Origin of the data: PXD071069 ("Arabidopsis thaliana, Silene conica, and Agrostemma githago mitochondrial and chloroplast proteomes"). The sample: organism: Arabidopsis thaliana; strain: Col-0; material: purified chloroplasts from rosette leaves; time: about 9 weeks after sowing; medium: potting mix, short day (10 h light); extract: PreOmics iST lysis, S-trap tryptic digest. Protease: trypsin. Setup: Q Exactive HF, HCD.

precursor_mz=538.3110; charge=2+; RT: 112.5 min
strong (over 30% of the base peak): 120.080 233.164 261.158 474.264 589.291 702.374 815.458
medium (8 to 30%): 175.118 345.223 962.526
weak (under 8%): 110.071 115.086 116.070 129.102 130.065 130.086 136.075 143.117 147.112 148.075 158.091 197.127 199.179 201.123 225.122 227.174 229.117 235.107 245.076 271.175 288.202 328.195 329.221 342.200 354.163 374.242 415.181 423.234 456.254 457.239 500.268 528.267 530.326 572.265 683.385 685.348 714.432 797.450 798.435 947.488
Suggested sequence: LFLLDEGIR (confident, 99%)
Modifications: none
Calculated mass: 1074.6073 Da
Mass error: +0.1 ppm
Matched intensity: 92%
Bond coverage: 8 of 8
Order taken from the database: none
Identified fragments: a2 233.164, y7 815.458, imm F 120.080, y6 702.374, b2 261.158, y4 474.264, y5 589.291, y8 962.526, y3 345.223, y1 175.118, int. LL-CO 199.179, b3 374.242, y3-NH3 328.195, int. LDEG 415.181, int. LL 227.174, y1-NH3 158.091, y5-NH3 572.265, y7-NH3 798.435, int. LLD 342.200, y4-H2O 456.254, y4-NH3 457.239, int. DE 245.076, int. LD 229.117, y6-NH3 685.348, y2-NH3 271.175, y2 288.202, y7-H2O 797.450, int. LD-CO 201.123